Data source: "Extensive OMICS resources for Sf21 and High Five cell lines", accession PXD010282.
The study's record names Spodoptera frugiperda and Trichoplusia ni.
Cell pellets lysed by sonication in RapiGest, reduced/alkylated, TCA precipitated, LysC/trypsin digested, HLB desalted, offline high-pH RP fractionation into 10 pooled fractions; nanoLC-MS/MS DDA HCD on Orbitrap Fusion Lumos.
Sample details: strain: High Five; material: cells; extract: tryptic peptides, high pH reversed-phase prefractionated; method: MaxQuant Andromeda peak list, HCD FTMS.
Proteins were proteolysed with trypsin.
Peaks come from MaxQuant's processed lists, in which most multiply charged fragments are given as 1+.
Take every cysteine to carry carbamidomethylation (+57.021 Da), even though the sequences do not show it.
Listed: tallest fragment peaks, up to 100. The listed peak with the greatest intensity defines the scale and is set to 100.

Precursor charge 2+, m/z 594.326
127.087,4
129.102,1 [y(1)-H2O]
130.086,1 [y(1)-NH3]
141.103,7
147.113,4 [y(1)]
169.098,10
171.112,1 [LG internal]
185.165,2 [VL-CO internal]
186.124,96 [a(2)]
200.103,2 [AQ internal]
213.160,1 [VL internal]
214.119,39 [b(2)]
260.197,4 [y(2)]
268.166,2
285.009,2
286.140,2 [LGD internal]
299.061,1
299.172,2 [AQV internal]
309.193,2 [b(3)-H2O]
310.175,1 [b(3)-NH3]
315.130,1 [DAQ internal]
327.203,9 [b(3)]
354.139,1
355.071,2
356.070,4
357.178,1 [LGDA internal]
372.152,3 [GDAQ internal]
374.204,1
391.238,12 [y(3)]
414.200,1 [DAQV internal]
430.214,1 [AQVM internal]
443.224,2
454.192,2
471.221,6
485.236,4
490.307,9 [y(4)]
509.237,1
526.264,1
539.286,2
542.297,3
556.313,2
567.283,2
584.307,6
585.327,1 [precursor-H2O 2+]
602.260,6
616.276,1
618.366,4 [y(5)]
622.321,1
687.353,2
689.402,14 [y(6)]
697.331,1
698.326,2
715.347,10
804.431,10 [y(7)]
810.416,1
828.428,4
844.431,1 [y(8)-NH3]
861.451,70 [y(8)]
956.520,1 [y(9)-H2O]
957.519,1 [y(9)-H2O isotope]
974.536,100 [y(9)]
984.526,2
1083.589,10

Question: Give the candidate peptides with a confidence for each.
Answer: NVLGDAQVMLK, 0.99

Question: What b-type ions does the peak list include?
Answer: b2 and b3.